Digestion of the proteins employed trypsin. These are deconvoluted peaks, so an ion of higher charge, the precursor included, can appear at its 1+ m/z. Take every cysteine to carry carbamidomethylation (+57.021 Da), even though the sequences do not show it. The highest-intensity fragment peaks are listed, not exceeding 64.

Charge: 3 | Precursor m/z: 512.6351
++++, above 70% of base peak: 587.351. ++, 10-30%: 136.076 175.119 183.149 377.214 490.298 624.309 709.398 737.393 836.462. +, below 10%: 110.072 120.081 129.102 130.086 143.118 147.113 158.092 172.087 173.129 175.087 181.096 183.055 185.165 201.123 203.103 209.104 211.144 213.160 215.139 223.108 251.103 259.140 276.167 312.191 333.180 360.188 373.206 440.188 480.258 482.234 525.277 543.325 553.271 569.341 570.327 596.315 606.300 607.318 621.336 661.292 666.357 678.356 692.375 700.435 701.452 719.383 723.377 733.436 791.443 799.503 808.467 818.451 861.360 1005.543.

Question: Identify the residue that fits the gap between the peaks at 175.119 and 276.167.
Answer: The distance between the peaks is 101.048, which fits the residue mass of threonine (T), 101.048.

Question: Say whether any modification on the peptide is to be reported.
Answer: None.

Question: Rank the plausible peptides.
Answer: LGSSHAALVLPLTTR, probability 0.99

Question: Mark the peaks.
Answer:
110.072	immonium H
143.118	a2
158.092	y1-NH3
175.119	y1
183.149	internal-LP-CO
185.165	internal-LV-CO
203.103	internal-TT
209.104	internal-HA
211.144	internal-LP
213.160	internal-LV
215.139	internal-LT
259.140	y2-NH3
276.167	y2
312.191	internal-PLT
360.188	y3-NH3
377.214	y3
482.234	b5
490.298	y4
525.277	a6
553.271	b6
569.341	y5-H2O
570.327	y5-NH3
587.351	y5
596.315	a7
606.300	b7-H2O
624.309	b7
700.435	y6
709.398	a8
719.383	b8-H2O
737.393	b8
799.503	y7
808.467	a9
818.451	b9-H2O
836.462	b9

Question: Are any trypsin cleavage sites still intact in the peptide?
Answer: None present.